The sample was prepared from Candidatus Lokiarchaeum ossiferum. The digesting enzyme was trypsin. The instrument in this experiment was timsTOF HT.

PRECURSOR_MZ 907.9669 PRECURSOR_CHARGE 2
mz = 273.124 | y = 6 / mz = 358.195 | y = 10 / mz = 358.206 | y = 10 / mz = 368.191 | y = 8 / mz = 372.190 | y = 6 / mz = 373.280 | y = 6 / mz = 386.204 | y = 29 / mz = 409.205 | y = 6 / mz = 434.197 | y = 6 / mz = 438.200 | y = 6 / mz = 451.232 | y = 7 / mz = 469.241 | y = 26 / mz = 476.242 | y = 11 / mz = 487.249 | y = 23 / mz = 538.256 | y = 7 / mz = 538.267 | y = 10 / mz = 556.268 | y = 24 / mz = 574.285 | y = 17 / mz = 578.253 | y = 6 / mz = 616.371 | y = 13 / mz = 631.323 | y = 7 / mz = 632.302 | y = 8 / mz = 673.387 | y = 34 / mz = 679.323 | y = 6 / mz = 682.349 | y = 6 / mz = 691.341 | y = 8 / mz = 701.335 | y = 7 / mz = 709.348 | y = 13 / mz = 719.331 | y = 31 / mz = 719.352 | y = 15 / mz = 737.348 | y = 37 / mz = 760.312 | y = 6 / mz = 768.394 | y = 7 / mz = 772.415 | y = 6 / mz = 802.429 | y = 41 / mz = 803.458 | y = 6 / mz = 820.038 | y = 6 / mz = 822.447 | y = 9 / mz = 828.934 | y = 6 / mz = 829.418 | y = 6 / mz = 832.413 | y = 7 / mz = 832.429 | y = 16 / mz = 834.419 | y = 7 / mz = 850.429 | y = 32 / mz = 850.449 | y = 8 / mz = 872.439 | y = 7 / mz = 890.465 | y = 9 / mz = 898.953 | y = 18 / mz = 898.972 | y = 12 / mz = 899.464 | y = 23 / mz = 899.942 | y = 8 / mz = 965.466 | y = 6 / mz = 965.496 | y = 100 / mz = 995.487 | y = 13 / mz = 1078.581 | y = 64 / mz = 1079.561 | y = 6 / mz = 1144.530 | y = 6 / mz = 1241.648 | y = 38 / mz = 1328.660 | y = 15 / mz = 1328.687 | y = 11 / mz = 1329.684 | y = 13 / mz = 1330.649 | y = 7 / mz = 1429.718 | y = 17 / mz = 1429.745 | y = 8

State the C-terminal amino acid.
Lysine, symbol K.

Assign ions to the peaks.
y3 +LIK (373.280), y5 +NE (616.371), y6 +G (673.387), y7 +E (802.429), y8 +Y (965.496), y9 +I (1078.581), y10 +Y (1241.648), y11 +S (1328.660), y12 +T (1429.718), y15^2 +GGL (828.934), b4 (273.124), b5 +L (386.204), b6 +T (487.249), b7 +S (574.285), b8 +Y (737.348), b9 +I (850.429), b5-H2O (368.191), b6-H2O (469.241), b7-H2O (556.268), b8-H2O (719.331), b9-H2O (832.413), b10-H2O (995.487), a5 (358.206), a8 (709.348), prec-H2O^2 (898.953), prec-NH3^2 (899.464)

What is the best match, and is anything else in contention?
SAGGLTSYIYEGNELIK [99%]

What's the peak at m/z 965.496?
The peak at m/z 965.496 comes from y8, that is, the last 8 residues (YEGNELIK), charge 1+.

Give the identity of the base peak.
The ion at m/z 965.496 is y8, corresponding to the last 8 residues (YEGNELIK), charge 1+.

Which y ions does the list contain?
y3, y5, y6, y7, y8, y9, y10, y11, y12 and y15.